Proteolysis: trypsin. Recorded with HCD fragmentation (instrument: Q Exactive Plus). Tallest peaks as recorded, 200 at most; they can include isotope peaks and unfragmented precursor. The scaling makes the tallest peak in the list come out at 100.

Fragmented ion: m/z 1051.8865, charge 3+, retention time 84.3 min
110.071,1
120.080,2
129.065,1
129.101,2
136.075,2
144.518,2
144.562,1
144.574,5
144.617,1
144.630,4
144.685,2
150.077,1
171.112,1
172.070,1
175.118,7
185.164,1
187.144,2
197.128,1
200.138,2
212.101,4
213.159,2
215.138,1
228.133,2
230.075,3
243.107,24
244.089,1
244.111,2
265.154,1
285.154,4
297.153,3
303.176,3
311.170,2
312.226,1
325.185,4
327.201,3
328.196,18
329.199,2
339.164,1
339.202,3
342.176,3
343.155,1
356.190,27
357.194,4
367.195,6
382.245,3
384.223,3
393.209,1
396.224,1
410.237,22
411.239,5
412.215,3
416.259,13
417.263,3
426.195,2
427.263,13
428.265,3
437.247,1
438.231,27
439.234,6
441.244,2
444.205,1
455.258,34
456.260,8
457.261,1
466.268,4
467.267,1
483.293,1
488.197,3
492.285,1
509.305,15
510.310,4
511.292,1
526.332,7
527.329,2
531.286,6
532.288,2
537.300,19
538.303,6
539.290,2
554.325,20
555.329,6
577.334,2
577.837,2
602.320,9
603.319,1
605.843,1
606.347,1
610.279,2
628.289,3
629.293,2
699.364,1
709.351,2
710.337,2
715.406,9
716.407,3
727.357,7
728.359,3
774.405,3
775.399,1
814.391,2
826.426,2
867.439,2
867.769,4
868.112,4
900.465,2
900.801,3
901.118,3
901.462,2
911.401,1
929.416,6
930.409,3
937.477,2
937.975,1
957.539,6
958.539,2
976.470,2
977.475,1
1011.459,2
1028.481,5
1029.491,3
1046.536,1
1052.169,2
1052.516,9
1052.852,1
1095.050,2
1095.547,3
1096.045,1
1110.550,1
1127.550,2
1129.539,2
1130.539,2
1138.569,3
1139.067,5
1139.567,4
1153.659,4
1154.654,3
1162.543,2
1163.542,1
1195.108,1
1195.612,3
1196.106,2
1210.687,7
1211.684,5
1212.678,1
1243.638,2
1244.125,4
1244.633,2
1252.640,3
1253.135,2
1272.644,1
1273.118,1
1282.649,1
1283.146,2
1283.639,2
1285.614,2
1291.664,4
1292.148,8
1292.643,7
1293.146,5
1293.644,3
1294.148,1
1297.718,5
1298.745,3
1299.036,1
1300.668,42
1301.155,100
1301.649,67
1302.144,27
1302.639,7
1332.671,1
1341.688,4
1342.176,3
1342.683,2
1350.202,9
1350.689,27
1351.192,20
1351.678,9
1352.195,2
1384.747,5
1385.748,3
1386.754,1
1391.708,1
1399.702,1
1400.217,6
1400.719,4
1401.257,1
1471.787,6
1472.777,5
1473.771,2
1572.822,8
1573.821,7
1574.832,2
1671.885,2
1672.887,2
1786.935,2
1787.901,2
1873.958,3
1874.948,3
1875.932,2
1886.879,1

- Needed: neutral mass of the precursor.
  Neutral mass: 3152.638 Da; formula: (m/z − 1.00728) × 3.

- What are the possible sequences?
  AGNLVVPNLSSEVSDVTSSSGPVK(gg)LADLQR [secure]

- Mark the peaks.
  129.065 (b2+), 172.070 (int GN), 175.118 (y1+), 185.164 (int LV-CO), 197.128 (int VP), 200.138 (int NL-CO), 212.101 (int PN), 213.159 (int LV), 228.133 (int NL), 243.107 (b3+), 244.111 (b3+ isotope), 285.154 (int GNL), 303.176 (y2+), 311.170 (int VPN), 312.226 (int LVV), 325.185 (int PNL), 327.201 (int NLV), 328.196 (a4+), 329.199 (a4+ isotope), 339.164 (b4-NH3+), 356.190 (b4+), 357.194 (b4+ isotope), 384.223 (int GNLV), 410.237 (int VVPN), 411.239 (int VVPN isotope), 412.215 (int PNLS), 416.259 (y3+), 417.263 (y3+ isotope), 427.263 (a5+), 428.265 (a5+ isotope), 437.247 (b5-H2O+), 438.231 (b5-NH3+), 439.234 (b5-NH3+ isotope), 455.258 (b5+), 456.260 (b5+ isotope), 457.261 (b5+ 2nd isotope), 526.332 (a6+), 531.286 (y4+), 532.288 (y4+ isotope), 537.300 (b6-NH3+), 538.303 (b6-NH3+ isotope), 554.325 (b6+), 555.329 (b6+ isotope), 577.334 (y9++), 577.837 (y9++ isotope), 602.320 (y5+), 603.319 (y5+ isotope), 605.843 (y10++), 606.347 (y10++ isotope), 628.289 (int PNLSSE), 629.293 (int PNLSSE isotope), 715.406 (y6+), 716.407 (y6+ isotope), 937.477 (y17++), 937.975 (y17++ isotope), 957.539 (y7+), 958.539 (y7+ isotope), 1095.050 (y20++), 1095.547 (y20++ isotope), 1096.045 (y20++ 2nd isotope), 1138.569 (y21++), 1139.067 (y21++ isotope), 1139.567 (y21++ 2nd isotope), 1153.659 (y9+), 1154.654 (y9+ isotope), 1195.108 (y22++), 1195.612 (y22++ isotope), 1196.106 (y22++ 2nd isotope), 1210.687 (y10+), 1211.684 (y10+ isotope), 1212.678 (y10+ 2nd isotope), 1291.664 (y24-H2O++), 1292.148 (y24-NH3++), 1292.643 (y24-NH3++ isotope), 1293.146 (y24-NH3++ 2nd isotope), 1293.644 (y24-NH3++ 3rd isotope), 1297.718 (y11+), 1300.668 (y24++), 1341.688 (y25-NH3++), 1350.202 (y25++), 1350.689 (b14-NH3+), 1384.747 (y12+), 1385.748 (y12+ isotope), 1386.754 (y12+ 2nd isotope), 1471.787 (y13+), 1472.777 (y13+ isotope), 1473.771 (y13+ 2nd isotope), 1572.822 (y14+), 1573.821 (y14+ isotope), 1574.832 (y14+ 2nd isotope), 1671.885 (y15+), 1672.887 (y15+ isotope), 1786.935 (y16+), 1873.958 (y17+), 1874.948 (y17+ isotope)

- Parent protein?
  26S proteasome regulatory subunit RPN13 (RPN13, O48726), residues 150 to 179; it is shared, with other genes numbering 3.